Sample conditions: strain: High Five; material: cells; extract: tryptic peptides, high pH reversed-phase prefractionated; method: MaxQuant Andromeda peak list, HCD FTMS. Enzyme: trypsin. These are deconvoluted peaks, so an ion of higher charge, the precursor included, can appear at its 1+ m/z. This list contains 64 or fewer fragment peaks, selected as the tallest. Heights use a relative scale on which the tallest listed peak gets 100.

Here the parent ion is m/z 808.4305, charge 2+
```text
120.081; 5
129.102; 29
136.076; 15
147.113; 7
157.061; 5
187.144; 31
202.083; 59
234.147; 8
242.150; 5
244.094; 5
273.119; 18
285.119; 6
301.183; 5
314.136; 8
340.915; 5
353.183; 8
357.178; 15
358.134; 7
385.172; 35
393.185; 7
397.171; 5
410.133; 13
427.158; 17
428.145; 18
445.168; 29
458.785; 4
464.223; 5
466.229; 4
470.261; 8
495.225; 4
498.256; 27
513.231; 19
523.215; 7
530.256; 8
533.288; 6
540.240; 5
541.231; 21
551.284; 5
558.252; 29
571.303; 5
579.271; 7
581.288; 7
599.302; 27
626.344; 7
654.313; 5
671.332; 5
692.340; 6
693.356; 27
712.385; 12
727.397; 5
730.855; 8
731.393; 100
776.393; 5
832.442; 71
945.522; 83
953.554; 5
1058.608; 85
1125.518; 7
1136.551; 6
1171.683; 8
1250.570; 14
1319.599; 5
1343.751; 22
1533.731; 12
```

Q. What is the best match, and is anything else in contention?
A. {"SNAGDIIITPTDALKS": "99%"}

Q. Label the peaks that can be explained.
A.
- 234.147: y2
- 533.288: y5
- 731.393: y7
- 832.442: y8
- 945.522: y9
- 1058.608: y10
- 1171.683: y11
- 1343.751: y13
- 202.083: b2
- 273.119: b3
- 445.168: b5
- 558.252: b6
- 671.332: b7
- 427.158: b5-H2O
- 428.145: b5-NH3
- 540.240: b6-H2O
- 541.231: b6-NH3
- 654.313: b7-NH3
- 530.256: a6
- 244.094: int AGD
- 314.136: int PTD
- 357.178: int AGDI
- 358.134: int NAGD
- 385.172: int PTDA
- 498.256: int PTDAL

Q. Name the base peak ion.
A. The identity of the m/z 731.393 peak is y7: the last 7 residues (PTDALKS), charge 1+.